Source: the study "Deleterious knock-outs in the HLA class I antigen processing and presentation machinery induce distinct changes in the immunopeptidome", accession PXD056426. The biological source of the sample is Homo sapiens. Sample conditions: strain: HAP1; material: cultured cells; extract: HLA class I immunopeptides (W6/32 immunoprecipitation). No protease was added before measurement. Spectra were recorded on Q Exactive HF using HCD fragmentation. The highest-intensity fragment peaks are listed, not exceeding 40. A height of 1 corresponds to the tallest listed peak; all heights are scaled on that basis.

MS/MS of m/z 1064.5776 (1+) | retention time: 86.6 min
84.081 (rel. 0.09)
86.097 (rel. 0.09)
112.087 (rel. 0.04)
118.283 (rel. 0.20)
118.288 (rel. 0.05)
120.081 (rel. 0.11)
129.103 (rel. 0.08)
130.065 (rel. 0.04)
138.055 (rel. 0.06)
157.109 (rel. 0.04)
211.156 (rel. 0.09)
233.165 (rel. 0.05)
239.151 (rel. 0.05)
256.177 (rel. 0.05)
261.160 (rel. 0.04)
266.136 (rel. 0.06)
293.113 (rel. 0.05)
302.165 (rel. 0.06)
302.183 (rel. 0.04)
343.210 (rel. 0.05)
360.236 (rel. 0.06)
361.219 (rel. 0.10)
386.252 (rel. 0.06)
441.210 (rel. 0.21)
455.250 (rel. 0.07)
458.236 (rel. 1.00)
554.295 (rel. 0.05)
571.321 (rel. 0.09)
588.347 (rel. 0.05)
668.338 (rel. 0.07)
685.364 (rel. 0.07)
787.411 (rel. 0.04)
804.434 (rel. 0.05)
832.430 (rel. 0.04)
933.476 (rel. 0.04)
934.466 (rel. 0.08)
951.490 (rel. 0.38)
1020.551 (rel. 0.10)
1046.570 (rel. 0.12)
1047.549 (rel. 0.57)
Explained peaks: 86.097 = imm(L/I), 112.087 = imm(R-NH3), 120.081 = imm(F), 256.177 = b2, 343.210 = b3, 441.210 = b4-NH3, 458.236 = b4, 554.295 = b5-NH3, 571.321 = b5, 668.338 = b6-NH3, 685.364 = b6, 804.434 = a7, 832.430 = b7, 933.476 = b8, 1046.570 = p-H2O, 1047.549 = p-NH3
Top candidate: RVSDINFTL
Chance of being right: 0.99
Formula: C47H77N13O15
Error: +3.9 ppm
Matched intensity: 58%
Bond coverage: 7 of 8
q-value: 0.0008
Protein: Serine/threonine-protein phosphatase 6 regulatory subunit 3 (PPP6R3, Q5H9R7)
Location: 582-590
Species: Homo sapiens
Precursor neutral mass: 1063.570 Da
Stretches of unproven order: R1-V2